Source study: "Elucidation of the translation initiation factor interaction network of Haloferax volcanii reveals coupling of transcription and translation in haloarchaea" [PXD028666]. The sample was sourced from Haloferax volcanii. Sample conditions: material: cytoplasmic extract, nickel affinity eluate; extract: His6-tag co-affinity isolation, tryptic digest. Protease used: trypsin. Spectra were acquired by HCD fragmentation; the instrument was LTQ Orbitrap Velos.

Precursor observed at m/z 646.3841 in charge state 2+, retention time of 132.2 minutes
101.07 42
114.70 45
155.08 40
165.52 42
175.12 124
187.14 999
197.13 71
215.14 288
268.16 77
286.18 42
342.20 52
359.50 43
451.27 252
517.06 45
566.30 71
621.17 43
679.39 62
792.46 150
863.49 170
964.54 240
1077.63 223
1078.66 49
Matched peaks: y_1 +R at 175.12 | y_3 +LY at 451.27 | y_4 +N[+0.9840] at 566.30 | y_5 +I at 679.39 | y_6 +L at 792.46 | y_7 +A at 863.49 | y_8 +T at 964.54 | y_9 +L at 1077.63 | b_2 +TI at 215.14 | b_2-H2O at 197.13 | a_2 at 187.14 | int. LTA-H2O at 268.16 | int. LTA at 286.18
Possible sequences:
* TILTALIN[+0.9840]LYR | 99%
PTMs: deamidation on N8 | Share of listed intensity explained: 87% | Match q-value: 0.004